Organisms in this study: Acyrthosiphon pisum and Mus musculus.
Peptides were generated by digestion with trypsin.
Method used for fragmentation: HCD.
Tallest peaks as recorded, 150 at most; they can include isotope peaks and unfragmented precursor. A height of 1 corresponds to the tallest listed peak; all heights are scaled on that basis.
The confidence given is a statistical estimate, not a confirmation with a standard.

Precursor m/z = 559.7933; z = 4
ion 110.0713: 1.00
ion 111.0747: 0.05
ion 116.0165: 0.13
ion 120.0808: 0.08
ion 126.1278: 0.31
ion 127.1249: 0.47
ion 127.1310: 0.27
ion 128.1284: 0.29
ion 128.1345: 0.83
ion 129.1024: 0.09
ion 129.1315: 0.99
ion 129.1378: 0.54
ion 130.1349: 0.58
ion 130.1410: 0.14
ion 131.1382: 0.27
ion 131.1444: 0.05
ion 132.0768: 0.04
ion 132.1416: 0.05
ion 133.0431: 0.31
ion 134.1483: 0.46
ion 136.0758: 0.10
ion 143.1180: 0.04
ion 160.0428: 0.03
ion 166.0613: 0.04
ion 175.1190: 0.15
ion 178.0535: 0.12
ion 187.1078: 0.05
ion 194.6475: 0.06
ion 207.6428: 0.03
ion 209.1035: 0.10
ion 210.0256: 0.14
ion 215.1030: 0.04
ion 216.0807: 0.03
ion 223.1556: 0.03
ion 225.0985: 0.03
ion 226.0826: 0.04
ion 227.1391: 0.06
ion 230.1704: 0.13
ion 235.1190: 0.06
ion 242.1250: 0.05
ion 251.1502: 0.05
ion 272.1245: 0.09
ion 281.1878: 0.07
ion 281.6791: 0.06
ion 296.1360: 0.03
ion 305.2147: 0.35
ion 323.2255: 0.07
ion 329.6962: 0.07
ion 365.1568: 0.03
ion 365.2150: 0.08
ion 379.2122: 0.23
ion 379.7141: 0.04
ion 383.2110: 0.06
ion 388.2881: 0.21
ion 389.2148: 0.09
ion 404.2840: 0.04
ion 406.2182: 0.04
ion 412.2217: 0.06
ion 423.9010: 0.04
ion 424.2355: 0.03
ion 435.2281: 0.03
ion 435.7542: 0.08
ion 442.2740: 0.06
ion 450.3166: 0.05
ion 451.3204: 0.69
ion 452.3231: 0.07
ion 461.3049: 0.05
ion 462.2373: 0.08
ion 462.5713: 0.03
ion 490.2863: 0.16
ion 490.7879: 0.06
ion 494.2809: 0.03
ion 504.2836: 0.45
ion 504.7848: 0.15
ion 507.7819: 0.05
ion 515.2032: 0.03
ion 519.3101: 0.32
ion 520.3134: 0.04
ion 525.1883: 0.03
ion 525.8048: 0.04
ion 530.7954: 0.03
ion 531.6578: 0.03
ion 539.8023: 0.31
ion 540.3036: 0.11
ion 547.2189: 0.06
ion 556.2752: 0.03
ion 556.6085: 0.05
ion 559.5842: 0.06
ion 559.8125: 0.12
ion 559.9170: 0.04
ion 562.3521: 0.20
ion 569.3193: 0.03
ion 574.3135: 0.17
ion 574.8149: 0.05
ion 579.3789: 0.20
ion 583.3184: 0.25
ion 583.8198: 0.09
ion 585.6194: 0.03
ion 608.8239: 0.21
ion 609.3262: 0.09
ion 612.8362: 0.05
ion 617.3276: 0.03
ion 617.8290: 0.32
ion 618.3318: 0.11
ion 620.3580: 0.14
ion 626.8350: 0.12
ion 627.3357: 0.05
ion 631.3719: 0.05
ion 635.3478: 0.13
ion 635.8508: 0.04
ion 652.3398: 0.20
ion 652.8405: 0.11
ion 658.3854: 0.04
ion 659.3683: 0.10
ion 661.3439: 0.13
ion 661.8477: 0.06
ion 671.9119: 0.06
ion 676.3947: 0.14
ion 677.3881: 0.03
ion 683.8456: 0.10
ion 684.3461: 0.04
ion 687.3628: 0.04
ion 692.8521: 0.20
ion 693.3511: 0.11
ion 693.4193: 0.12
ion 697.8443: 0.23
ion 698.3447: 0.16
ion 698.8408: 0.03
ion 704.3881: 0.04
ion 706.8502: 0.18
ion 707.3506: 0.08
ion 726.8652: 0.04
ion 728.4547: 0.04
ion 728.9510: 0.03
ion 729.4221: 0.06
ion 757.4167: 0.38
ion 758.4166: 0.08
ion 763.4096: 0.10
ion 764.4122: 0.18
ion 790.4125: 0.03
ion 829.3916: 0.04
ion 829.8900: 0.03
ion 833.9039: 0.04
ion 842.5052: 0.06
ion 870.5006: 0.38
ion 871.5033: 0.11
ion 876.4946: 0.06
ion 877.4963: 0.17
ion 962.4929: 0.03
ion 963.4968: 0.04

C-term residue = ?
That is lysine (K).

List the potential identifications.
[TMTpro]-VDTHIHASSC[Carbamidomethyl]MNQK[TMTpro]
Probability: 99%
Other candidates: none in contention

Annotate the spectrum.
110.0713	immonium H
111.0747	immonium H M+1
126.1278	reporter ion
127.1249	reporter ion
127.1310	reporter ion
128.1284	reporter ion
128.1345	reporter ion
129.1315	reporter ion
129.1378	reporter ion
130.1349	reporter ion
130.1410	reporter ion
131.1382	reporter ion
131.1444	reporter ion
132.1416	reporter ion
133.0431	immonium C(cam)
134.1483	reporter ion
209.1035	HA internal
223.1556	HI-CO internal
251.1502	HI internal
281.6791	y2-NH3²⁺
296.1360	HAS internal
305.2147	tag ion
379.2122	b4²⁺
379.7141	b4²⁺ M+1
389.2148	b8³⁺
404.2840	b1
435.7542	b5²⁺
451.3204	y1
452.3231	y1 M+1
504.2836	b6²⁺
504.7848	b6²⁺ M+1
519.3101	b2
520.3134	b2 M+1
530.7954	b7-H2O²⁺
539.8023	b7²⁺
540.3036	b7²⁺ M+1
562.3521	y2-NH3
574.3135	b8-H2O²⁺
574.8149	b8-H2O²⁺ M+1
579.3789	y2
583.3184	b8²⁺
583.8198	b8²⁺ M+1
617.8290	b9-H2O²⁺
618.3318	b9-H2O²⁺ M+1
620.3580	b3
626.8350	b9²⁺
627.3357	b9²⁺ M+1
676.3947	y3-NH3
693.4193	y3
697.8443	b10-H2O²⁺
698.3447	b10-H2O²⁺ M+1
698.8408	b10-H2O²⁺ M+2
706.8502	b10²⁺
707.3506	b10²⁺ M+1
729.4221	a4
757.4167	b4
758.4166	b4 M+1
829.3916	b12²⁺
829.8900	b12²⁺ M+1
842.5052	a5
870.5006	b5
871.5033	b5 M+1

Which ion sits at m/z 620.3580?
m/z 620.3580 corresponds to b3, i.e. the first 3 residues (VDT), charge 1+.

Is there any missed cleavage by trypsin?
Zero missed sites.

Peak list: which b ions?
b1, b2, b3, b4, b5, b6, b7, b8, b9, b10 and b12.